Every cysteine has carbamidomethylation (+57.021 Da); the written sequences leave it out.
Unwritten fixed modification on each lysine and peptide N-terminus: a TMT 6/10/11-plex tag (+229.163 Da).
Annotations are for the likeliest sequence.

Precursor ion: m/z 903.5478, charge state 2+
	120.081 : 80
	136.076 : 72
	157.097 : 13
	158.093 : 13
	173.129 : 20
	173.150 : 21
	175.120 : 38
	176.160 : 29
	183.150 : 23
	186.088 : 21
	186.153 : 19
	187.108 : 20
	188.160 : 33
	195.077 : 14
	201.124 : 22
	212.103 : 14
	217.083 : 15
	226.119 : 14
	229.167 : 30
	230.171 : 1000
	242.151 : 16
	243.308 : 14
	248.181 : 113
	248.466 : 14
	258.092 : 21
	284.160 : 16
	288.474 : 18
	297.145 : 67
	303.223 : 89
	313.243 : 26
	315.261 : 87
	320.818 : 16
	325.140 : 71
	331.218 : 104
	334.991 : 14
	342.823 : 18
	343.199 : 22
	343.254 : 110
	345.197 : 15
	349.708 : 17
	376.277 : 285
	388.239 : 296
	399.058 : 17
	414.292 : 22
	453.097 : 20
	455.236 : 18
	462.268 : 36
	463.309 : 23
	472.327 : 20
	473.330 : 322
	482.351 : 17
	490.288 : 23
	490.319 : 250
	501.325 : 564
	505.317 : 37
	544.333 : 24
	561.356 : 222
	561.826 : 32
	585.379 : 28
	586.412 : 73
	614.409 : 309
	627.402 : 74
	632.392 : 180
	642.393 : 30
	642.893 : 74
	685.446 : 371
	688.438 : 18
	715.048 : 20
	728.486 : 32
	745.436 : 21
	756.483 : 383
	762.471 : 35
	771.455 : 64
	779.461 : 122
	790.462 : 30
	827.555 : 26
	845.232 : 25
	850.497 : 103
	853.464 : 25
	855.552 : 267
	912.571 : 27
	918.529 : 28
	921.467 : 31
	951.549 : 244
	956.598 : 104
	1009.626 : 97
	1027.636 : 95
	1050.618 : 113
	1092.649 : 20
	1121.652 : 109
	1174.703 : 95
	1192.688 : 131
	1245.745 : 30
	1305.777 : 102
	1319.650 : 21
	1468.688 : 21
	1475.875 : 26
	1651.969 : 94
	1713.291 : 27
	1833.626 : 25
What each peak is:
* 230.171 = cleaved tag
* 501.325 = b3
* 756.483 = b6
* 685.446 = b5
* 473.330 = a3
* 614.409 = b4
* 388.239 = b2
* 376.277 = y1
* 855.552 = b7
* 490.319 = y2
* 951.549 = y7
* 561.356 = y3
* 632.392 = y4
* 1192.688 = y10
* 779.461 = y5
* 1050.618 = y8
* 1121.652 = y9
* 331.218 = b1
* 956.598 = b8
* 850.497 = y6
* 1305.777 = y11
* 1009.626 = b9-H2O
* 1174.703 = b10
* 1027.636 = b9
* 303.223 = a1
* 120.081 = immonium F
* 586.412 = a4
* 728.486 = a6
* 1245.745 = b11
* 827.555 = a7
* 1475.875 = y13
* 544.333 = y3-NH3
* 201.124 = int VT
* 343.199 = int AAVT
* 186.088 = int AN
* 173.129 = int VT-CO
* 242.151 = int AAV
* 158.093 = int AN-CO
Call: TGIIAAVTAFAANK
ID confidence: almost certain
Modified residues: only the fixed ones; Calculated mass: 1805.0817 Da; Precursor error: -0.3 ppm; Matched intensity: 76%; Organism: Homo sapiens; Measured neutral mass: 1805.081 Da; Residues whose order the peaks leave open: none

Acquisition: The sample was taken from Homo sapiens. Recorded for this sample: material: lung tissue; clinical group: never-smoker lung adenocarcinoma without EGFR or ALK alteration; extract: tryptic peptides, high-pH reversed-phase fraction, global proteome; fraction: 15. Cleavage enzyme: trypsin. The instrument was Q Exactive, and the fragmentation method was HCD.